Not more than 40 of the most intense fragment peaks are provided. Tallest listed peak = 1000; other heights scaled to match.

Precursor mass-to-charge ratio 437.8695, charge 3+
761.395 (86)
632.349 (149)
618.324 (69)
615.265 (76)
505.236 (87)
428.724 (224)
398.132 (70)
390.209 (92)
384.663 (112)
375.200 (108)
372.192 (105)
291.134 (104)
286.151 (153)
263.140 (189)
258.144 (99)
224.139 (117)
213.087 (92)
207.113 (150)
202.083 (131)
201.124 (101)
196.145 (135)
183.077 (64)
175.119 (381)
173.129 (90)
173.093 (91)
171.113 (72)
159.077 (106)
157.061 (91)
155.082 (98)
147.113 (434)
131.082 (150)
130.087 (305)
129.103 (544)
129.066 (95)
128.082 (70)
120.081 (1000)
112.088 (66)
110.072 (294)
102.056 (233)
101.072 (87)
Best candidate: FSNSDEGGNRTK
ID confidence: fairly high
Runners-up: none close
Chemical formula: C52H82N18O22
Theoretical neutral mass: 1310.5851 Da
Intensity explained: 46%
Protein's organism: Caenorhabditis elegans
Order not shown by the fragments: F1-D5, G7-T11
Fragment assignments:
m/z 102.056: E immonium
m/z 112.088: R-NH3 immonium
m/z 120.081: F immonium
m/z 129.103: y1-H2O
m/z 130.087: y1-NH3
m/z 147.113: y1
m/z 207.113: a2
m/z 372.192: y7-H2O++
m/z 632.349: y6
m/z 761.395: y7

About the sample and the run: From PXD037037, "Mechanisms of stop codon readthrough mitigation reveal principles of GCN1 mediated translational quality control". The study covers Caenorhabditis elegans and Homo sapiens. Proteolytic enzyme: trypsin. The spectra come from Q Exactive HF, and fragmentation was by HCD.